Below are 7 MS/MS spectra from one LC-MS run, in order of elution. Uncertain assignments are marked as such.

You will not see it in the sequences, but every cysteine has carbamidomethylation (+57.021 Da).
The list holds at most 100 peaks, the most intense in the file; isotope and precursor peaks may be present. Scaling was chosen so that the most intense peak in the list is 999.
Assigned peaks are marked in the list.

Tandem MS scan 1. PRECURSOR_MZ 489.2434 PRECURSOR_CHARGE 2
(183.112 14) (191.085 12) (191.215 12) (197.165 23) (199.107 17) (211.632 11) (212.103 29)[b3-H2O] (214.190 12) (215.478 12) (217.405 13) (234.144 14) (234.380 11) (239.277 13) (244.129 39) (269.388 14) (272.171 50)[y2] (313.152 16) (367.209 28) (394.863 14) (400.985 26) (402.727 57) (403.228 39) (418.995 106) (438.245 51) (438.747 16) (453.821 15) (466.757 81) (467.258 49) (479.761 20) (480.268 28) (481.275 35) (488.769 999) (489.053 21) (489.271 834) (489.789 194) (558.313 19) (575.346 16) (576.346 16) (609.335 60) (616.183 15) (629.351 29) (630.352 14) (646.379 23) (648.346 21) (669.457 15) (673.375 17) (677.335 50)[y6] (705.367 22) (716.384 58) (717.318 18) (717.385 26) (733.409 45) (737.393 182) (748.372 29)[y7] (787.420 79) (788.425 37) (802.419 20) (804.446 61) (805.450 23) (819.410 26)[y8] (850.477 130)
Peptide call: ASAASFNGPR
Certainty: good
Could also be: none found
Intensity explained: 5%; Bond coverage: 4 of 9; Protein match: Putative resistance protein (CTHT_0025910, G0S691); Order not fixed by the main ion series: A1-S2, S5-G8, P9-R10

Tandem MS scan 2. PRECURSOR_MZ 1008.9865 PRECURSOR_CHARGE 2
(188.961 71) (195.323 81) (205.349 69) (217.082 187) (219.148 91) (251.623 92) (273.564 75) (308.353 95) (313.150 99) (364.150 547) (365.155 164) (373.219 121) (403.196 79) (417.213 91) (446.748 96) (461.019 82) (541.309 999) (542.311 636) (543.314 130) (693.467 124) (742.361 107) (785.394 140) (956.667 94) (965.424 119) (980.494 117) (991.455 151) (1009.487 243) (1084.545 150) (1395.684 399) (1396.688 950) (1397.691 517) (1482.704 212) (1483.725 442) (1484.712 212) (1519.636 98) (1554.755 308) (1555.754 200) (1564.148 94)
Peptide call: unknown

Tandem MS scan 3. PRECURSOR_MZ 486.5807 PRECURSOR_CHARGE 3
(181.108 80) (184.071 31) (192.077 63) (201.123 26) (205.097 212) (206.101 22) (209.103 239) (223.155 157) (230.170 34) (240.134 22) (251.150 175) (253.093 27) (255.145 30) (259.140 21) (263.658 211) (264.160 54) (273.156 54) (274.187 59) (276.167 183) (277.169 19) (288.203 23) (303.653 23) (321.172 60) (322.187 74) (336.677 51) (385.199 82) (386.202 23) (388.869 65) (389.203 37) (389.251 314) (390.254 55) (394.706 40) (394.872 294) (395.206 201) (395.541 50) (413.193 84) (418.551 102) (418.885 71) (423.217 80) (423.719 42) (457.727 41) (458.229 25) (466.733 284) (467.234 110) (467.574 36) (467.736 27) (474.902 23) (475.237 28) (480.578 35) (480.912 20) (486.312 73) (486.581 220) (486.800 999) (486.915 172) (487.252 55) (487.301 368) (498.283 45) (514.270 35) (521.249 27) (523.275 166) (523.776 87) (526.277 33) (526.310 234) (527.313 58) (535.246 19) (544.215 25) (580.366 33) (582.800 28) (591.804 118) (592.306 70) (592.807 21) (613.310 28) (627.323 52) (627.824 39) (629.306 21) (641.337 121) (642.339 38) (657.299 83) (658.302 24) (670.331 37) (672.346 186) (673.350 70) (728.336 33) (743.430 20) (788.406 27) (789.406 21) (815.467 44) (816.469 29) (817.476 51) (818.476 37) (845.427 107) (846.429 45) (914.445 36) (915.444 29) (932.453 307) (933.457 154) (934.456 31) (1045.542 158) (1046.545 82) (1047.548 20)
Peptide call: not identified

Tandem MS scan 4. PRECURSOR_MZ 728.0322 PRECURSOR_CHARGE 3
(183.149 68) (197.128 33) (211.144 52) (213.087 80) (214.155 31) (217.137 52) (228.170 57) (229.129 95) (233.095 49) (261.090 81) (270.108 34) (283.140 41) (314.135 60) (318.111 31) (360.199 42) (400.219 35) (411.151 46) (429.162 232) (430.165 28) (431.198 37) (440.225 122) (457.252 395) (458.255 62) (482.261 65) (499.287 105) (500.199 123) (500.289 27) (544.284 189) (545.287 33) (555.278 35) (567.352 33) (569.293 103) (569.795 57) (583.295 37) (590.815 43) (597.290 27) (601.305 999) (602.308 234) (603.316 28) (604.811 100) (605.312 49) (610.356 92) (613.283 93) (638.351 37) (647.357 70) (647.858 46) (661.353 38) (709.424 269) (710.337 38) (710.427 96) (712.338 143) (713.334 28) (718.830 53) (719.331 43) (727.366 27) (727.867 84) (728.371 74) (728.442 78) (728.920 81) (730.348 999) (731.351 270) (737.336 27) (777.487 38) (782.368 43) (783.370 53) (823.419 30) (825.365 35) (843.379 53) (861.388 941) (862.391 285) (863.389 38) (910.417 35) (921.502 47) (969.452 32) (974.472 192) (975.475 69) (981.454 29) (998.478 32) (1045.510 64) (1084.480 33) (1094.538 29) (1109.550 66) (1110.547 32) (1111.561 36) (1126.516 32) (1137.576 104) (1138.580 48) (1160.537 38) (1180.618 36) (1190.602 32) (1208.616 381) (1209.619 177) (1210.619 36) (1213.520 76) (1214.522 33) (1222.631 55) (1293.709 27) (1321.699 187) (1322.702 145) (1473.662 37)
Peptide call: unassigned

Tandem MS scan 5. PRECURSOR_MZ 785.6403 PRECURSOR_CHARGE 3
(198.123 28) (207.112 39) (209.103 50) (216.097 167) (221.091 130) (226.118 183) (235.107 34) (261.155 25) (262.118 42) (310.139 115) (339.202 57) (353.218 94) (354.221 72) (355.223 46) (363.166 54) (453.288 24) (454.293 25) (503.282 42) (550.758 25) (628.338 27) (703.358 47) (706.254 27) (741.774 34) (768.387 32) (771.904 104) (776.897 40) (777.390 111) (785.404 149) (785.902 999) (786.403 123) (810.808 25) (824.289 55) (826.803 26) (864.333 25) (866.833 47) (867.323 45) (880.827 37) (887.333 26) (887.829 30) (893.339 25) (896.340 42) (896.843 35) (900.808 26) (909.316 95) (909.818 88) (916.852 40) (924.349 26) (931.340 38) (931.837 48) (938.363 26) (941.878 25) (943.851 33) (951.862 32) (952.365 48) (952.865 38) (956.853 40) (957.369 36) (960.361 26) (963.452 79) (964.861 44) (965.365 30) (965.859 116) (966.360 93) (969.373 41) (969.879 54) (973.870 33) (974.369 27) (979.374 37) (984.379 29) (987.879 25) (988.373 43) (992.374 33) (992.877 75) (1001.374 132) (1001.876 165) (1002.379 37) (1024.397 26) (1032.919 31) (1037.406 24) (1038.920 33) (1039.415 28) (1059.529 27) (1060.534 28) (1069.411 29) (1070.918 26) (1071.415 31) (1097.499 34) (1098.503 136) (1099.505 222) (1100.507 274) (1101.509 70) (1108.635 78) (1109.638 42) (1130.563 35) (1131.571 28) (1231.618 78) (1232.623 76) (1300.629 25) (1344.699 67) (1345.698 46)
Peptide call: no confident match

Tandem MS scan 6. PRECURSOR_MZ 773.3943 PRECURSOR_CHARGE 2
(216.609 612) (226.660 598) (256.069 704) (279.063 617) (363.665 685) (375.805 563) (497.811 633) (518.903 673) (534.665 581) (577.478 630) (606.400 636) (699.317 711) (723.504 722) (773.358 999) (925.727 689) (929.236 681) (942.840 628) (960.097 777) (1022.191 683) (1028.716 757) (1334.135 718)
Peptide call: none found

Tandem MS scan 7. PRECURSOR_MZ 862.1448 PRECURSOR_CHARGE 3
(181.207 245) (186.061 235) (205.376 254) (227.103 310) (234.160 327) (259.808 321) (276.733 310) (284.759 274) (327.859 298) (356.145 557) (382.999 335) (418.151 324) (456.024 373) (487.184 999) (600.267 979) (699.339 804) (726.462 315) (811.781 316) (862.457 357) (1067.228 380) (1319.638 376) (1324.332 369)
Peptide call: no reliable match

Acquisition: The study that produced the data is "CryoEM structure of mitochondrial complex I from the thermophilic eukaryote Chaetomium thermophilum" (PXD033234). Source species: Thermochaetoides thermophila. Experimental condition: material: purified mitochondrial complex I. Enzyme used for proteolysis: trypsin. Data were collected with HCD fragmentation on Orbitrap Fusion Lumos.